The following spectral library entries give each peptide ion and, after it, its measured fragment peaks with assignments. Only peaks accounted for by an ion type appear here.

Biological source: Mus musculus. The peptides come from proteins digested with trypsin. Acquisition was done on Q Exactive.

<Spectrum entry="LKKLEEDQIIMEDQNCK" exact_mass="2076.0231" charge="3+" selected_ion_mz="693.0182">
<x>147.113 233.096 242.187 243.134 244.093 261.091 347.140 355.125 357.177 364.166 373.136 428.744 475.195 483.367 484.262 492.224 492.774 504.177 540.305 549.315 590.225 607.251 612.404 718.284 736.292 741.453 839.446 850.305 867.334 963.388 966.528 967.520 980.415 984.538 1080.593 1093.497 1097.623</x>
<ab>6.1 2.9 7.9 6.3 16.6 6.5 5.1 6.7 2.9 18.7 5.5 7.2 11.7 5.2 6.8 15.9 14.8 2.7 2.5 18.4 2.9 24.8 5.5 6.2 44.6 6.8 2.6 5.3 100.0 2.7 5.2 8.5 61.6 37.2 5.7 6.7 22.1</ab>
<annotation>"y1" "y2-17" "b2" "int LE" "int DQ" "int ME" "y3-17" "int EDQ-18" "int DQI" "y3" "int EDQ" "b7^2" "y4-17" "b4" "b8-17^2" "y4" "b8^2" "int MEDQ" "b9-18^2" "b9^2" "y5-17" "y5" "b5" "y6-18" "y6" "b6" "b7-17" "y7-17" "y7" "y8-17" "b8-18" "b8-17" "y8" "b8" "b9-17" "y9" "b9"</annotation>
</Spectrum>
P(correct): 0.99